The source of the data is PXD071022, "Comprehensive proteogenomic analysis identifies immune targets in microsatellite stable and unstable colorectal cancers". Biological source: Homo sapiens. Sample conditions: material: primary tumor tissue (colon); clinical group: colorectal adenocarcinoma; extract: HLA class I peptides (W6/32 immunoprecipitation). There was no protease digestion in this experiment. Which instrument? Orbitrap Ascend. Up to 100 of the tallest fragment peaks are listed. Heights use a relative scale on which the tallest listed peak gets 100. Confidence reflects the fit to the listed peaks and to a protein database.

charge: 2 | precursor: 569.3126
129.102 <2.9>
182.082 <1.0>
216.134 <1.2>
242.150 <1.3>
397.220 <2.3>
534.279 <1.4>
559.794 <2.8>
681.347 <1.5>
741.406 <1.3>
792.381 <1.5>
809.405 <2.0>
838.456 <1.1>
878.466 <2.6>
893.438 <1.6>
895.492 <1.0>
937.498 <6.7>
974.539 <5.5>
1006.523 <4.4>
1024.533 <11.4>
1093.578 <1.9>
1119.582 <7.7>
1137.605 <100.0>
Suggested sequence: ISKQFHHQL
Assignment confidence: 0.99
Molecular formula: C52H80N16O13
Mass error: +1.4 ppm
Intensity explained: 22%
Backbone bonds with an ion: 8 of 8
Assignments: [(242.15, "y2-H2O"), (397.22, "y3"), (534.28, "y4"), (681.35, "y5"), (741.41, "b6"), (792.38, "y6-NH3"), (809.41, "y6"), (878.47, "b7"), (937.50, "y7"), (1006.52, "b8"), (1024.53, "y8")]